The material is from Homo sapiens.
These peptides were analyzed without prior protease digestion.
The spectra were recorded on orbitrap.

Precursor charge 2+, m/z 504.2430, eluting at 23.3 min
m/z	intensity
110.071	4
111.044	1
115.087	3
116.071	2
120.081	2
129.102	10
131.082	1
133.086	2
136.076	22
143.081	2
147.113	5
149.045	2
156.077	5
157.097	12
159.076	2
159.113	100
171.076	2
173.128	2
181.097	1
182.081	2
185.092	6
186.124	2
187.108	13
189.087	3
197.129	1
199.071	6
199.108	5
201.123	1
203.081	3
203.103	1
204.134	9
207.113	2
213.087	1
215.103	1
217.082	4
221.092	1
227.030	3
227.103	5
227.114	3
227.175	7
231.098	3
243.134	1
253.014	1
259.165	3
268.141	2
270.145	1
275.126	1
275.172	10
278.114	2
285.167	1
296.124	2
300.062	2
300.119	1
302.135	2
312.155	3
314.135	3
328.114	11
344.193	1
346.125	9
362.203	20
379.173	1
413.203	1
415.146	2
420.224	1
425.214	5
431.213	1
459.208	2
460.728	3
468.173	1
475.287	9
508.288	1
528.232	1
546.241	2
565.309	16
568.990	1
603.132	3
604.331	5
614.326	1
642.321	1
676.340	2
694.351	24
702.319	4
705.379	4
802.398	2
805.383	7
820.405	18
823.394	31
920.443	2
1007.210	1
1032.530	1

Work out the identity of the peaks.
y1 +Y (182.081), y4 +ARV (508.288), y5 +G (565.309), y6 +E (694.351), y7 +E (823.394), y8 +P (920.443), y8^2 (460.728), b2 +SP (185.092), b3 +E (314.135), y3-17 (420.224), y6-18 (676.340), y7-18 (805.383), b3-18 (296.124), a2 (157.097), internal GAR (285.167), imm(Y) (136.076)

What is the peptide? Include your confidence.
SPEEGARVY (prob. 0.99)